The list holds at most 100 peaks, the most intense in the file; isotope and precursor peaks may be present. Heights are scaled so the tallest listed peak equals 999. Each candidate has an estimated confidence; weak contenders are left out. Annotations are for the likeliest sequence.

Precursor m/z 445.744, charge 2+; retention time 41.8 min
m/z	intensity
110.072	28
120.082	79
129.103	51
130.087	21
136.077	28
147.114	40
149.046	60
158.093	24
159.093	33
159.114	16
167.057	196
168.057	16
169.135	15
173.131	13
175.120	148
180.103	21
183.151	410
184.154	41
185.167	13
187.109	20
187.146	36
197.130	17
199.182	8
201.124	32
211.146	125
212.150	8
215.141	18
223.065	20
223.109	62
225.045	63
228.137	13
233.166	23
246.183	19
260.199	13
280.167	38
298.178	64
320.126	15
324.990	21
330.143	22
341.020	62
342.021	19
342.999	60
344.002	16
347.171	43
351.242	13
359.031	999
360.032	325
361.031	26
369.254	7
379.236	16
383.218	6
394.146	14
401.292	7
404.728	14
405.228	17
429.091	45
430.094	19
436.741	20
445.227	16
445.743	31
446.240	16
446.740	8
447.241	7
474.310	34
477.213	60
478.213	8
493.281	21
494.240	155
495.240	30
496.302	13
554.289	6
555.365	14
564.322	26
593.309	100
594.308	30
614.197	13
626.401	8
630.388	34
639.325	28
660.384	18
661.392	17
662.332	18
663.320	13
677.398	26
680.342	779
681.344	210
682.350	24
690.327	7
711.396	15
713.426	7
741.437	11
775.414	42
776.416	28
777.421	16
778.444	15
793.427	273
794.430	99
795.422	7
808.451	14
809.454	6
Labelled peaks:
y1 175.120
y3 347.171
y4 494.240
y5 593.309
y6 680.342
y7 793.427
b2 211.146
b3 298.178
y1-NH3 158.093
y3-NH3 330.143
y4-NH3 477.213
y6-H2O 662.332
y6-NH3 663.320
y7-H2O 775.414
b3-H2O 280.167
b4-H2O 379.236
a2 183.151
p-H2O^2 436.741
p^2 445.743
int. SV-CO 159.114
int. LS-CO 173.131
int. SV 187.109
int. LS 201.124
int. FGD 320.126
imm. F 120.082
a2 iso1 184.154
b2 iso1 212.150
p^2 iso1 446.240
p^2 iso2 446.740
p^2 iso3 447.241
y4-NH3 iso1 478.213
y4 iso1 495.240
y5 iso1 594.308
y6 iso1 681.344
y6 iso2 682.350
y7-H2O iso1 776.416
y7-H2O iso2 777.421
y7 iso1 794.430
Match: PLSVFGDR, 0.99
Mods: none
Elemental formula: C40H63N11O12
Intensity explained: 52%
Bond coverage: 6 of 7
From protein: T-complex protein 1 subunit alpha (TCP1, P17987)
Organism: Homo sapiens
Precursor neutral mass: 889.473 Da

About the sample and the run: The sample material stems from Homo sapiens. For these spectra the fragmentation method was HCD.